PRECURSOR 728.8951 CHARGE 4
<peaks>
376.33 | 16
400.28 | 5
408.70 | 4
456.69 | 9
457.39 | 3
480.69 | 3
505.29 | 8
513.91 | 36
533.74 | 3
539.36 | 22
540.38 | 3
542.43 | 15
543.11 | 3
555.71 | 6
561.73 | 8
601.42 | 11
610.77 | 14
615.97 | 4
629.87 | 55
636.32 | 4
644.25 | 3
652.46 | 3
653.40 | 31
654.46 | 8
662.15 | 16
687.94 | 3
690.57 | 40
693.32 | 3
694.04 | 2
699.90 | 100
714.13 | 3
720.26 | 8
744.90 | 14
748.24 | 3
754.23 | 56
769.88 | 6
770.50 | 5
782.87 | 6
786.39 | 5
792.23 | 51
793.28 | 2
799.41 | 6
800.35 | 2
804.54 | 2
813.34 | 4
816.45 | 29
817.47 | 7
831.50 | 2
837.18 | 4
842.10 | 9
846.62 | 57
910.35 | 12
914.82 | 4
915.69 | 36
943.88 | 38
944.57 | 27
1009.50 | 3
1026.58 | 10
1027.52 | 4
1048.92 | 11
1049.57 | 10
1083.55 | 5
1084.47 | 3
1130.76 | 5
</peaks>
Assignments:
y1 +K(tmt) 376.33
y2 +Y 539.36
y3 +N 653.40
y4 +Y 816.45
y4++ 408.70
y6 +PI 1026.58
y7 +G 1083.55
y7++ 542.43
y10++ +SGF 687.94
b9++ 720.26
b12++ +VSG 842.10
b13++ +F 915.69
b13+++ 610.77
b14++ +G 943.88
b14+++ 629.87
b15+++ +P 662.15
b16+++ +I 699.90
b17++ +Y 1130.76
b17+++ 754.23
b18+++ +N 792.23
b19+++ +Y 846.62
y3-NH3 636.32
b10+++ or y6++ 513.91
y2 isotope 540.38
y3 isotope 654.46
y4 isotope 817.47
y6 isotope 1027.52
y7 isotope 1084.47
Assignment: (tmt)-K(tmt)PDVSHGEMVSGFGPIYNYK(tmt)
Match confidence: firm
Formula: C125[13C]12H209N28[15N]3O36S; Calculated monoisotopic mass: 2911.5511 Da; Backbone bonds with an ion: 10 of 19; Protein match: C4b-binding protein alpha chain (C4BPA, P04003); Location: 241-260; Protein's organism: Homo sapiens; Neutral mass: 2911.551 Da; Residues the ladder does not order: K1-M9, S11-G12

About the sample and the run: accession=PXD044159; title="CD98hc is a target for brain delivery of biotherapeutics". Sample source (organism): Homo sapiens. Enzyme used for proteolysis: trypsin. The mass spectrometer used was Orbitrap Fusion, with CID as the fragmentation method. Fragment m/z values are accurate only to about 0.5.